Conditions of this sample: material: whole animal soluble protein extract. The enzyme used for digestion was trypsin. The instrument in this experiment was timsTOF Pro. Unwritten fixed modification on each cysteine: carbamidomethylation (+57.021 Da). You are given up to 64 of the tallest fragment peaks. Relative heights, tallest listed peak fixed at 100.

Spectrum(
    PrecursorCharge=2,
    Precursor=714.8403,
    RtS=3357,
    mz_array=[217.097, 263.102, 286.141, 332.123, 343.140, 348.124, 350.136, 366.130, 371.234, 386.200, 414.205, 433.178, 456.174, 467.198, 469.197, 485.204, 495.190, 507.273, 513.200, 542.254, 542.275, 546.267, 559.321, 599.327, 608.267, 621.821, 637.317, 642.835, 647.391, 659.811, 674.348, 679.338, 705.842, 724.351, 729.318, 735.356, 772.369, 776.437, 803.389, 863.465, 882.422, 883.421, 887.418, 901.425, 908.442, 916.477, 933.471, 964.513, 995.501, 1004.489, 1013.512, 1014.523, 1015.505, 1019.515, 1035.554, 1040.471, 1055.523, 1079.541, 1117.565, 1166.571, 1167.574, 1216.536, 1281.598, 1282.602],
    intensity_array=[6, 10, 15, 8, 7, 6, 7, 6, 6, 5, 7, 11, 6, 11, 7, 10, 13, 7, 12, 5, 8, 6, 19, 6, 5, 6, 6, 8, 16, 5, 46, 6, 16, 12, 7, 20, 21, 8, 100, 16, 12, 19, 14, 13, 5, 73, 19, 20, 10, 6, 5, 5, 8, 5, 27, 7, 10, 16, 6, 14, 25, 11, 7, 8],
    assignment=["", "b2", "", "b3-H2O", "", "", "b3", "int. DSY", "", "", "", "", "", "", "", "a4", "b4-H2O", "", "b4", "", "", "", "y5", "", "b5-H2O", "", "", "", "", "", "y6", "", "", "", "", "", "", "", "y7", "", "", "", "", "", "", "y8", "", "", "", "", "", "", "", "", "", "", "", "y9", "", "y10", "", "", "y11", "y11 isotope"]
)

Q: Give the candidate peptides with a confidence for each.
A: FDSYLEDAEIAR
Reliability: 0.99

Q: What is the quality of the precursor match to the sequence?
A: Referenced to the computed m/z of 714.8357, the error is +6.4 ppm.